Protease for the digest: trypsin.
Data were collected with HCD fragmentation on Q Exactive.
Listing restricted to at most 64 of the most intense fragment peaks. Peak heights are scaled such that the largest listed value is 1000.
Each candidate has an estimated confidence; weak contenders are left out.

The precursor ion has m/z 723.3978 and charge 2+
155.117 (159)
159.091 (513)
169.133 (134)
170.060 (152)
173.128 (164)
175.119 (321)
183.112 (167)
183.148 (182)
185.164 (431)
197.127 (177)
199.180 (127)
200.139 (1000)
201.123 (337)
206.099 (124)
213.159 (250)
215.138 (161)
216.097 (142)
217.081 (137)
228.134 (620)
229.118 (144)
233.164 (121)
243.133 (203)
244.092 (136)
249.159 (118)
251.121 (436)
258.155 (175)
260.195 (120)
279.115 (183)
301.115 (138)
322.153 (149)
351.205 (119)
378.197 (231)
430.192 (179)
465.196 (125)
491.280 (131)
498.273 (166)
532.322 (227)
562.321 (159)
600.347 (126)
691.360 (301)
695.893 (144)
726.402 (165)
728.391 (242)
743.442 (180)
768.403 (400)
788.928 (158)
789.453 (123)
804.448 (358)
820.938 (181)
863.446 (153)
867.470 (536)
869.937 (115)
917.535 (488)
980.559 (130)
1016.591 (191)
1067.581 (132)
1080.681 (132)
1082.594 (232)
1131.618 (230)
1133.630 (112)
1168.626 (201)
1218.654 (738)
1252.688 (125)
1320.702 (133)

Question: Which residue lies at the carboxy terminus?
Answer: Lysine, i.e. K.

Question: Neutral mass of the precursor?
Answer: (m/z − 1.00728) × 2 = 1444.781 Da.

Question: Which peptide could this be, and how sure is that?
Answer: NLSDVLLEAISSGK (confidence 99%)

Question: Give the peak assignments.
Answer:
m/z 378.197: y4
m/z 491.280: y5
m/z 562.321: y6
m/z 691.360: y7
m/z 804.448: y8
m/z 917.535: y9
m/z 1016.591: y10
m/z 1131.618: y11
m/z 1218.654: y12
m/z 228.134: b2
m/z 430.192: b4
m/z 200.139: a2